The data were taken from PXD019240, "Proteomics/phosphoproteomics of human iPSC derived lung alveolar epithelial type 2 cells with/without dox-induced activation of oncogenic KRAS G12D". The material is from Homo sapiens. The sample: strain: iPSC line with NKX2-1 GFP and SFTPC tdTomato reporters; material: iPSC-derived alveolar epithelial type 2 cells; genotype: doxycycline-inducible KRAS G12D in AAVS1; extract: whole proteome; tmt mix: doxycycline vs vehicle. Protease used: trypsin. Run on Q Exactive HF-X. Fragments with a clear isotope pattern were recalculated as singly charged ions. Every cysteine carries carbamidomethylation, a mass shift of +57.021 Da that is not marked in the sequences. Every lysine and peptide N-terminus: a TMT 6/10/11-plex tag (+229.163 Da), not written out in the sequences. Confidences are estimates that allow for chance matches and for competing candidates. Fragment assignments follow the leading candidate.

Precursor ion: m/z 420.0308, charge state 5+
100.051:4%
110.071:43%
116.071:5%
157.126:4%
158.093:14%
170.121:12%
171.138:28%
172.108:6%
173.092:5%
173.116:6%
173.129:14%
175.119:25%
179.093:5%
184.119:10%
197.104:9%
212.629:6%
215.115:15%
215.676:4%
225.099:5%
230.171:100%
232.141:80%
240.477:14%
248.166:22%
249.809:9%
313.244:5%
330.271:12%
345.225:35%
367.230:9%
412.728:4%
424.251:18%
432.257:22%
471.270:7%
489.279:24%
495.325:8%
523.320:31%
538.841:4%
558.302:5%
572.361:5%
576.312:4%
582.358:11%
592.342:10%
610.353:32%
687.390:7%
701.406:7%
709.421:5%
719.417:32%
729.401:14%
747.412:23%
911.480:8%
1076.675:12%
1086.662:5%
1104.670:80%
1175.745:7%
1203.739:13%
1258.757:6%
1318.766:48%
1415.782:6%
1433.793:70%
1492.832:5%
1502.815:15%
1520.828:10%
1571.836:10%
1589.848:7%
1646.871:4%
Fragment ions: 175.119: y1 +R, 232.141: y2 +G, 345.225: y3 +I, 173.116: y3++, 432.257: y4 +S, 489.279: y5 +G, 576.312: y6 +S, 558.302: y14+++, 367.230: b1 +H, 184.119: b1++, 424.251: b2 +G, 212.629: b2++, 523.320: b3 +V, 610.353: b4 +S, 747.412: b5 +H, 249.809: b5+++, 1104.670: b6 +K, 1203.739: b7 +V, 1318.766: b8 +D, 1433.793: b9 +D, 1520.828: b10 +S, 158.093: y1-NH3, 215.115: y2-NH3, 471.270: y5-H2O, 592.342: b4-H2O, 729.401: b5-H2O, 1086.662: b6-H2O, 1415.782: b9-H2O, 1502.815: b10-H2O, 1589.848: b11-H2O, 1646.871: b12-H2O, 495.325: a3, 582.358: a4, 719.417: a5, 1076.675: a6, 1175.745: a7, 1492.832: a10, 197.104: int(SH-CO), 225.099: int(SH), 572.361: int(KVD), 687.390: int(KVDD), 709.421: int(HKVD), 110.071: immonium H, 230.171: tag ion
Proposed peptide: HGVSHKVDDSSGSIGR (confidence 0.99)
Modifications: only the fixed ones; Chemical formula: C82[13C]8H148N26[15N]2O29; Matched intensity: 84%; Cleavages seen: 15 of 15; Organism: Homo sapiens; Observed mass: 2095.118 Da